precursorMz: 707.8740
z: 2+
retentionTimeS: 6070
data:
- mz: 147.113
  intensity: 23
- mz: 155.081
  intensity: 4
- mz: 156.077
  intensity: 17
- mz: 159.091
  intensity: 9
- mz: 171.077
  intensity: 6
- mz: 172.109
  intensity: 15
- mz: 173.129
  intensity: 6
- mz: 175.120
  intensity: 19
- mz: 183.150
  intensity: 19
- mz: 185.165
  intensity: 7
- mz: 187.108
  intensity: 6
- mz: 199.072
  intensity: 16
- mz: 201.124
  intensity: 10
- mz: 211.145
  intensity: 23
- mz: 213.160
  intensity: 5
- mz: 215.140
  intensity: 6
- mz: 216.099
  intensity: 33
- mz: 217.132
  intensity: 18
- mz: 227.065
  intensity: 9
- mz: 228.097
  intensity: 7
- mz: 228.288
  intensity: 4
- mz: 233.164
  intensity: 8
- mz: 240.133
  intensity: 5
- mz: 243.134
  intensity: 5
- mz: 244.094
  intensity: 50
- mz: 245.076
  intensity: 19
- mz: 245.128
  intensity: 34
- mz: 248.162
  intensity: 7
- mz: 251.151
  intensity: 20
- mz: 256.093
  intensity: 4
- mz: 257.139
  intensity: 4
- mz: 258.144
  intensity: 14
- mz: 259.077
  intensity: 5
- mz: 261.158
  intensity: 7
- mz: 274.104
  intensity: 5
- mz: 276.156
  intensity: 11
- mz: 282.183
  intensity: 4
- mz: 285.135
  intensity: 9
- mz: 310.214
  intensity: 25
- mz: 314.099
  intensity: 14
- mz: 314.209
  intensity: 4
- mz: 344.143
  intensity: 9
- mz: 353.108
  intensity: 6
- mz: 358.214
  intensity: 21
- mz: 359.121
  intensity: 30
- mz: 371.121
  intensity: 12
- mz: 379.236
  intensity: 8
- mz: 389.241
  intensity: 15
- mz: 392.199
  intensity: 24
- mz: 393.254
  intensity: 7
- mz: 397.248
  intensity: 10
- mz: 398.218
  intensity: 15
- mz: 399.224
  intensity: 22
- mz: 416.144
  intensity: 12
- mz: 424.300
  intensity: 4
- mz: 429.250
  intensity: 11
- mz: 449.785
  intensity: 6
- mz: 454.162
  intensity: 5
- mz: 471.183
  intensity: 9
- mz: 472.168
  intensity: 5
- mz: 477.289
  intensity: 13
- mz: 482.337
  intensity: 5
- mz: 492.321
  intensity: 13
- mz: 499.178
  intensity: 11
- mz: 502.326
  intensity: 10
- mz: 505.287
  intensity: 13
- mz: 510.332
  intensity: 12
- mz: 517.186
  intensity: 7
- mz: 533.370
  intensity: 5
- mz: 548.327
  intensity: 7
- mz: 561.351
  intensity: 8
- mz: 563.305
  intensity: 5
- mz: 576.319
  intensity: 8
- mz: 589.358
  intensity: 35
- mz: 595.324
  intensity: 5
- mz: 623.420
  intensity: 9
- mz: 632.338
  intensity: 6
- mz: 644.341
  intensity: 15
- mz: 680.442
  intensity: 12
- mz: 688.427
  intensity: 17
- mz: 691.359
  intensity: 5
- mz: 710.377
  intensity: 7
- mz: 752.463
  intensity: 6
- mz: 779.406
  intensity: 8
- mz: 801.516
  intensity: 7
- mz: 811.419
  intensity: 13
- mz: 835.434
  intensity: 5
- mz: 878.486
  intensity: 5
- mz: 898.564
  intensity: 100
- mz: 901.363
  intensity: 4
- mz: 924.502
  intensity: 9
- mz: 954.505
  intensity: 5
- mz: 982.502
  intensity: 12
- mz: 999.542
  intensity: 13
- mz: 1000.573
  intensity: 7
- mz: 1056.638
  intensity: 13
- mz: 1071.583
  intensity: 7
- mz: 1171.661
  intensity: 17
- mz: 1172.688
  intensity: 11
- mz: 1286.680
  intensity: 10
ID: (cam)-ADDGTPLVSLLEK
Confidence: moderate
Could also be: AD(cam)DGTPLVSLLEK, very weak
The peaks do not settle the modification site.
Measured neutral mass: 1413.733 Da
Peak annotations, taking the likeliest candidate:
y1+: 147.113
a2+: 216.099
b2+: 244.094
int. DGT-H2O: 256.093
y2-H2O+: 258.144
int. DGT: 274.104
y2+: 276.156
int. PLV: 310.214
int. SLL: 314.209
b3+: 359.121
y3+: 389.241
int. PLVS: 397.248
b4+: 416.144
y8++: 449.785
b5-H2O+: 499.178
y4+: 502.326
int. PLVSL: 510.332
b5+: 517.186
y5+: 589.358
int. PLVSLL: 623.420
y6+: 688.427
y7+: 801.516
y8+: 898.564
y10+: 1056.638
y11+: 1171.661
y12+: 1286.680

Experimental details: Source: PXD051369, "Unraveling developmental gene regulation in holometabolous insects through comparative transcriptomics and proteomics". The sample was obtained from Bombyx mori. Sample details: material: whole animal; time: pupa, day 3 post-pupation; stage: pupa. Proteolytic enzyme: trypsin. Which instrument and fragmentation? Orbitrap Exploris 480 and HCD.